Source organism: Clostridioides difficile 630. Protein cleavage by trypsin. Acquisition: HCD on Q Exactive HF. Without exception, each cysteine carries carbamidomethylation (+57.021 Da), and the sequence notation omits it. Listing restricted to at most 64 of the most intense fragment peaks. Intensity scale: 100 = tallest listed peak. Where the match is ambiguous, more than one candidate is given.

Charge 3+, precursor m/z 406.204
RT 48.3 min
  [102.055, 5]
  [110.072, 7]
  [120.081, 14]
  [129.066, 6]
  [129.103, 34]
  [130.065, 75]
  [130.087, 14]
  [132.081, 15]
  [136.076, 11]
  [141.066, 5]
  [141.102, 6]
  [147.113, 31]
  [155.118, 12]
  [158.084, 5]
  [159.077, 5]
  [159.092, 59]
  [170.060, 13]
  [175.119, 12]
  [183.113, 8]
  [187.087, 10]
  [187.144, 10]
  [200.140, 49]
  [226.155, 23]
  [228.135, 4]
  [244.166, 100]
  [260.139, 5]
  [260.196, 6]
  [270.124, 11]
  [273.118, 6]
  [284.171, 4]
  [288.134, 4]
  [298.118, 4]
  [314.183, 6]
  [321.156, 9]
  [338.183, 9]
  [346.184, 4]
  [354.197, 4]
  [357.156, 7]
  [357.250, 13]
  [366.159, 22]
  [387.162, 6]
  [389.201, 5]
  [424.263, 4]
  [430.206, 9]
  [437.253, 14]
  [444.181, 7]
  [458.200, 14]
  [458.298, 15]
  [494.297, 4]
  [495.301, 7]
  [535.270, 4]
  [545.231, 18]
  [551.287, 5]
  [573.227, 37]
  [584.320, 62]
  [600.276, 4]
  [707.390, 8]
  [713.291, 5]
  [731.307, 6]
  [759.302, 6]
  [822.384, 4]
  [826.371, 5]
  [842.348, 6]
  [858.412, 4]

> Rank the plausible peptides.
N(+0.98)DRGEWTLPK [high, 99%]

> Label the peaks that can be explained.
102.055	E immonium
129.103	y1-H2O
130.087	y1-NH3
147.113	y1
159.092	W immonium
226.155	y2-H2O
244.166	y2
357.250	y3
387.162	b3
444.181	b4
458.200	DRGE internal
458.298	y4
545.231	a5
551.287	y9^2+
573.227	b5
731.307	a6
759.302	b6
842.348	b7-H2O

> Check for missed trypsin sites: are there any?
Cleavage did not occur after R3; the total is 1.

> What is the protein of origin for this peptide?
Hydrolase, NUDIX family (CD630_07900, Q189Y6), residues 22 to 31.